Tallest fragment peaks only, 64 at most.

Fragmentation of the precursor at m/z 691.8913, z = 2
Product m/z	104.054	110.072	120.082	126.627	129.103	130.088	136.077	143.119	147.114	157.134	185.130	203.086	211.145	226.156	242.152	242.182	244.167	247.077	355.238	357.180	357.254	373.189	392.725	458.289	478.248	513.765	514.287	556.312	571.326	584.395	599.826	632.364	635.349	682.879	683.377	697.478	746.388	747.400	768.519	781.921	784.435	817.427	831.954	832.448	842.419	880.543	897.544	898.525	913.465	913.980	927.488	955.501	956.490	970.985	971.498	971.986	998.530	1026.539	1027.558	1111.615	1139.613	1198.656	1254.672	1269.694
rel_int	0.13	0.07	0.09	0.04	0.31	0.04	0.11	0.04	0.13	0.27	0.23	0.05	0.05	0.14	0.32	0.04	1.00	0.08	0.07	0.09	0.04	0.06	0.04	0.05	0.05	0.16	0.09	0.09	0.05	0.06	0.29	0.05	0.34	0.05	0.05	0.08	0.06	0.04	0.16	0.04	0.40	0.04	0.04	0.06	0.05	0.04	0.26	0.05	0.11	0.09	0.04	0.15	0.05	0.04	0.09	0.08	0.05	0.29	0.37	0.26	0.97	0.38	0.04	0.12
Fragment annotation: [(147.114, "y1 +K"), (244.167, "y2 +P"), (357.254, "y3 +L"), (584.395, "y5 +RA"), (697.478, "y6 +L"), (768.519, "y7 +A"), (897.544, "y8 +E"), (571.326, "y10(2+) +DE"), (1198.656, "y11 +G"), (599.826, "y11(2+)"), (1269.694, "y12 +A"), (635.349, "y12(2+)"), (185.130, "b2 +LA"), (242.152, "b3 +G"), (357.180, "b4 +D"), (955.501, "b9"), (478.248, "b9(2+)"), (1026.539, "b10 +A"), (513.765, "b10(2+)"), (1139.613, "b11 +L"), (129.103, "y1-H2O"), (130.088, "y1-NH3"), (226.156, "y2-H2O"), (880.543, "y8-NH3"), (157.134, "a2"), (998.530, "a10"), (1111.615, "a11"), (682.879, "prec-H2O(2+)"), (683.377, "prec-NH3(2+)"), (211.145, "int(LP)")]
Candidate: LAGDEEALRALPK, 99%
Mods: none
Molecular formula: C60H103N17O20
Monoisotopic mass: 1381.7565 Da
Precursor error: +8.3 ppm
Share of listed intensity explained: 70%
Protein match: Uncharacterized protein (C3Y92_01315, A0A4P6HLI5)
Measured neutral mass: 1381.768 Da
Order not fixed by the main ion series: none

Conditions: The sample: material: cells; genotype: wild type; treatment: electron donor: ethanol; dose: 20 mM; medium: sulfate basal medium with cobalt and vitamin B12; time: mid-exponential phase. The proteins underwent trypsin digestion. Run on Orbitrap Exploris 480, fragmented with HCD.